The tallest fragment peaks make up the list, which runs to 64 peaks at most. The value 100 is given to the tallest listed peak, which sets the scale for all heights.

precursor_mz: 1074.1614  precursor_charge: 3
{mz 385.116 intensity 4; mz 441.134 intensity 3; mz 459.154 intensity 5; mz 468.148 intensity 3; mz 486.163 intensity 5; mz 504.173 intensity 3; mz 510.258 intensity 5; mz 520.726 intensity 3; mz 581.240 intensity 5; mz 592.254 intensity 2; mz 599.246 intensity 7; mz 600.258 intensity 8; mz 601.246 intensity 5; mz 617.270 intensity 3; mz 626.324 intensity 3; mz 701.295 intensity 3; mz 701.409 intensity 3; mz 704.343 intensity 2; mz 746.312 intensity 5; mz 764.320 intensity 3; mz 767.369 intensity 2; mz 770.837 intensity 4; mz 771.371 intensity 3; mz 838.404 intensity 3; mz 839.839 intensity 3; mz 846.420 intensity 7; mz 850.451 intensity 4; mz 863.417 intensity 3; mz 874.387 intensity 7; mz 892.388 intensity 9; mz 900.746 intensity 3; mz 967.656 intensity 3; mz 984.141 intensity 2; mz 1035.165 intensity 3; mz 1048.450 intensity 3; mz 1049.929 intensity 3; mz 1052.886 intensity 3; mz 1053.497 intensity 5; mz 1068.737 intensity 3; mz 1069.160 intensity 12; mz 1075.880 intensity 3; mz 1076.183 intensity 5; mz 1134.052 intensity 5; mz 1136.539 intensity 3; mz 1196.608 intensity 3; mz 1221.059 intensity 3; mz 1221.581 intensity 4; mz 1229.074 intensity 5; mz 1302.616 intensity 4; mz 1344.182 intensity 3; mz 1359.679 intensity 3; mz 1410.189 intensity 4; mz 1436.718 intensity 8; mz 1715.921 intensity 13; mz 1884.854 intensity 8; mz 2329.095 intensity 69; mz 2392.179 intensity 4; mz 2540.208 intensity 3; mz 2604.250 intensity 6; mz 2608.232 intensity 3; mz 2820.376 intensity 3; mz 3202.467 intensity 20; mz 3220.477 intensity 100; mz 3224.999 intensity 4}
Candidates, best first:
1. C(+57.02)P(+15.99)ETLFQPSFIGMESAGIHETTYNSIM(+15.99)K, 0.35
2. C(+57.02)P(+15.99)ETLFQPSFIGM(+15.99)ESAGIHETTYNSIMK, 0.05
3. anything else, 0.60
Neutral mass: 3219.462 Da
Ions assigned (top candidate):
- 385.116: b3-H2O
- 486.163: b4-H2O
- 504.173: b4
- 599.246: b5-H2O
- 617.270: b5
- 746.312: b6-H2O
- 764.320: b6
- 771.371: y6
- 874.387: b7-H2O
- 892.388: b7
- 1229.074: y22++
- 1302.616: y23++
- 1884.854: y17
- 2329.095: y21
- 2540.208: y23-CH4SO
- 2604.250: y23
- 3220.477: parent

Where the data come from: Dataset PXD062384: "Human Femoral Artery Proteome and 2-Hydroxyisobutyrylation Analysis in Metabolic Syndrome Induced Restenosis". Sample from Homo sapiens. Digestion was done with trypsin. Instrument of acquisition: timsTOF Pro. The software merged each recognised isotope cluster into one peak at charge 1.